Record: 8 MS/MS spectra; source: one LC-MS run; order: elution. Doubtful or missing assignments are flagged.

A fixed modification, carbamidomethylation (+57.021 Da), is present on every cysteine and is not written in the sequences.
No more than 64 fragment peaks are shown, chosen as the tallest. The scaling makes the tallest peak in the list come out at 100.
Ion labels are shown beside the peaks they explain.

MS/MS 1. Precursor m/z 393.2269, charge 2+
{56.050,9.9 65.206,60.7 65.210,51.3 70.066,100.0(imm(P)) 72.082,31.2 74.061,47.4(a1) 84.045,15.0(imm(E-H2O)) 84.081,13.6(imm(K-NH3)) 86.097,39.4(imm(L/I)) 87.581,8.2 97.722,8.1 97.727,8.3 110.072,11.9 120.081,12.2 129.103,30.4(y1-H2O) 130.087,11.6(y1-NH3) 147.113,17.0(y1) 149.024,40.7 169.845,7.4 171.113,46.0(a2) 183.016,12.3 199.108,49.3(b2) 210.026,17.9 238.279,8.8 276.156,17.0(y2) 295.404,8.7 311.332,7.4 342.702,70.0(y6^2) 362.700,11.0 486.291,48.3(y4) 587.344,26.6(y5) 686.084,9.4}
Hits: {"TPTPLEK": "probable"}
Formula: C35H60N8O12 | Species: Nematostella vectensis

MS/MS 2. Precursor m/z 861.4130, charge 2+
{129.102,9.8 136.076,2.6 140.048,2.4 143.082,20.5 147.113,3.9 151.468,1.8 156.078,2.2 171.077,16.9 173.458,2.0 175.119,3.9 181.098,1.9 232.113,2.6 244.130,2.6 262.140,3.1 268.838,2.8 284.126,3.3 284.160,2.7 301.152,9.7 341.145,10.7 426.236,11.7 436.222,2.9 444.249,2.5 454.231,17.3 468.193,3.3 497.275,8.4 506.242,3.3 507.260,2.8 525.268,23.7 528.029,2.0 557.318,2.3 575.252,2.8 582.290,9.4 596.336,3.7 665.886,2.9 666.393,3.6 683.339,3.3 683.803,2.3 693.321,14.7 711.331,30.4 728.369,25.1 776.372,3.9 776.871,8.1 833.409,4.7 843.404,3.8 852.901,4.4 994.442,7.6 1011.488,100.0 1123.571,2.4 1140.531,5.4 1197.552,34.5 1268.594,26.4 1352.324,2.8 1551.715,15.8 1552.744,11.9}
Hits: no peptide assigned

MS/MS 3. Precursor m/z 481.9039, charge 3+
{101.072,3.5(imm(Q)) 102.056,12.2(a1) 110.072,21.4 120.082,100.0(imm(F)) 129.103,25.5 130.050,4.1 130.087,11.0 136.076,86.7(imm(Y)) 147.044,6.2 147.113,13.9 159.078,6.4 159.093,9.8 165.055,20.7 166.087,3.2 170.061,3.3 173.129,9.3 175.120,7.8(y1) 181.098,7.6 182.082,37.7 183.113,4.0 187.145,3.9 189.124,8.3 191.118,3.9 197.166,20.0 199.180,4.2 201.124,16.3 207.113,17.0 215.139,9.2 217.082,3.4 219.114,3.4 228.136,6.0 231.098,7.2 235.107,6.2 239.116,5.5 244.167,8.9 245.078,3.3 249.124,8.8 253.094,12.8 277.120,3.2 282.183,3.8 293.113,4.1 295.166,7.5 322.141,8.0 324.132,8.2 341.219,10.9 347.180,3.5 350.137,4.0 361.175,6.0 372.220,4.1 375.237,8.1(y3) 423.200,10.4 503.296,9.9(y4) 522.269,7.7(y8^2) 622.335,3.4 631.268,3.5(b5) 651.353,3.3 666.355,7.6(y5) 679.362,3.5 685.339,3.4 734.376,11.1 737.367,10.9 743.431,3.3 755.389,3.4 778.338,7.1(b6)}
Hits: {"ERDETFYQLSR": "possible"}

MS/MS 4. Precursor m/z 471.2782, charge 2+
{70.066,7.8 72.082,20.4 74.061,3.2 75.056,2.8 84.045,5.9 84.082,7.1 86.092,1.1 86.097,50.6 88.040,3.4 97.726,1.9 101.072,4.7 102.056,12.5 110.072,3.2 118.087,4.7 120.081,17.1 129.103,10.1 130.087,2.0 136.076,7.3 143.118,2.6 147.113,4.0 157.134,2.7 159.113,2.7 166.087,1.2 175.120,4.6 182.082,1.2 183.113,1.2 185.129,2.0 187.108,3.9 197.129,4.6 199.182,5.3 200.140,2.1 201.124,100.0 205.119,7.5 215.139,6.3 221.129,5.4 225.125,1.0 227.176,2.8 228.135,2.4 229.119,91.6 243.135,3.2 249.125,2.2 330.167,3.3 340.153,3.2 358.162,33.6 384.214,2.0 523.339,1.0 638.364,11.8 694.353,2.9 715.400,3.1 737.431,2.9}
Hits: no peptide assigned

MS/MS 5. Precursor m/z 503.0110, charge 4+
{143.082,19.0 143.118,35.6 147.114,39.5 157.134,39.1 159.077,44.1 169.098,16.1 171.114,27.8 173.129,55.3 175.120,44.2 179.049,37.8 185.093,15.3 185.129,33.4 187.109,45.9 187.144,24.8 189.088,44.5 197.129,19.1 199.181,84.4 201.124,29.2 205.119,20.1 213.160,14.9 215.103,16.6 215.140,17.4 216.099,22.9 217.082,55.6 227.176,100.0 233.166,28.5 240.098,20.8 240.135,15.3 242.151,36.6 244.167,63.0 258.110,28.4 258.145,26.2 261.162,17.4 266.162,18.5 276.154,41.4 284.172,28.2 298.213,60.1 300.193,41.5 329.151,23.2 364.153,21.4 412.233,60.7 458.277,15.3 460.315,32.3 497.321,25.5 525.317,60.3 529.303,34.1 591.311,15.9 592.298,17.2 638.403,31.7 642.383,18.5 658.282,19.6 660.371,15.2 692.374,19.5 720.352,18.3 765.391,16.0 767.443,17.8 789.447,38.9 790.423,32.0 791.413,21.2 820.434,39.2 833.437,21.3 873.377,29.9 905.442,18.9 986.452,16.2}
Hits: none found

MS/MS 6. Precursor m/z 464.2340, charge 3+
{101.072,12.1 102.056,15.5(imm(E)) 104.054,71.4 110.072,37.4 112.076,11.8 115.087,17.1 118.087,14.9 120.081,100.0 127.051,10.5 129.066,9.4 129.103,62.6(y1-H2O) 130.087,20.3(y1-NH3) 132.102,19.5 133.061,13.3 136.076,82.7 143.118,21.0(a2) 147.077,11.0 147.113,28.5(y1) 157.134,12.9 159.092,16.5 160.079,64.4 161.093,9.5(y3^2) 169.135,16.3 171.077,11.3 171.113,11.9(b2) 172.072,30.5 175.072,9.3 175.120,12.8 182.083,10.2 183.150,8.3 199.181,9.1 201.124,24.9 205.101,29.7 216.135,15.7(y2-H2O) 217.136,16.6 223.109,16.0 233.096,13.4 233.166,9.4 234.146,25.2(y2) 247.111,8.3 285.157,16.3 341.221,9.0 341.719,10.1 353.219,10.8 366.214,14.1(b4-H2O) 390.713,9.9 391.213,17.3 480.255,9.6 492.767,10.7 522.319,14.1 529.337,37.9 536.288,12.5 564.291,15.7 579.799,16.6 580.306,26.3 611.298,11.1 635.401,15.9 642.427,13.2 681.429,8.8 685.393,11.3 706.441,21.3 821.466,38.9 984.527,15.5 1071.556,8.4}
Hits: {"GIVNADEKADGSSK": "possible"}

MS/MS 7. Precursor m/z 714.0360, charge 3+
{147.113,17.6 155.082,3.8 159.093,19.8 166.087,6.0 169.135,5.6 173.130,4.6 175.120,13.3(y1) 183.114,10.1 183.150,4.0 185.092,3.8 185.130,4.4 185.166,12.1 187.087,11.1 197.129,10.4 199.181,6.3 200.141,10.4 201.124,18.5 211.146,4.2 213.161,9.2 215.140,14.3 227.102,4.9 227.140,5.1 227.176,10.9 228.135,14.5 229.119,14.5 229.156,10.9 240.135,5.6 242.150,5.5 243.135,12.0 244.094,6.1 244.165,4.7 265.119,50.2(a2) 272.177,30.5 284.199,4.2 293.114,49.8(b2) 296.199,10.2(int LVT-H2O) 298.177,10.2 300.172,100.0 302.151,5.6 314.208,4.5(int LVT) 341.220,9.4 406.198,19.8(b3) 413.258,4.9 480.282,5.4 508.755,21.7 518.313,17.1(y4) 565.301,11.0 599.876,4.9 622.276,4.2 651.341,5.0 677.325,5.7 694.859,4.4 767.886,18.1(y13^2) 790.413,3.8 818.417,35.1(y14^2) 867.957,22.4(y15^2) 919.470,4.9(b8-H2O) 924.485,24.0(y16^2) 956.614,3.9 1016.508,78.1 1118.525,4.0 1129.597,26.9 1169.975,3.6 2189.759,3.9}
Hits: {"YELVTFSPDRDLADVMLR": "probable"}
Formula: C95H150N24O30S | Species: Nematostella vectensis

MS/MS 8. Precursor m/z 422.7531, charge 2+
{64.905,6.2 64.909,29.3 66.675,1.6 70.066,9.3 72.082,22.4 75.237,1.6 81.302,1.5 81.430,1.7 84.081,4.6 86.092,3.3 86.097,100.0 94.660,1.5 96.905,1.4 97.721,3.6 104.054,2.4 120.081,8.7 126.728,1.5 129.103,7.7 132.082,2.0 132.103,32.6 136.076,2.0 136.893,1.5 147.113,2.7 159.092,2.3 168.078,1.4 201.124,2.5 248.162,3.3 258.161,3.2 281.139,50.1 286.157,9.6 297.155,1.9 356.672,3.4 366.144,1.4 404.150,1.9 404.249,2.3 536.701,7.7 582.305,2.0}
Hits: no peptide assigned

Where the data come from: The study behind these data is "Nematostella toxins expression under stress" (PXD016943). Organism: Nematostella vectensis. Sample details: material: whole polyps (3 females pooled); strain: North Carolina population; treatment: control (20 °C, normal conditions). The protease used was trypsin. Instrument = Q Exactive; fragmentation = HCD.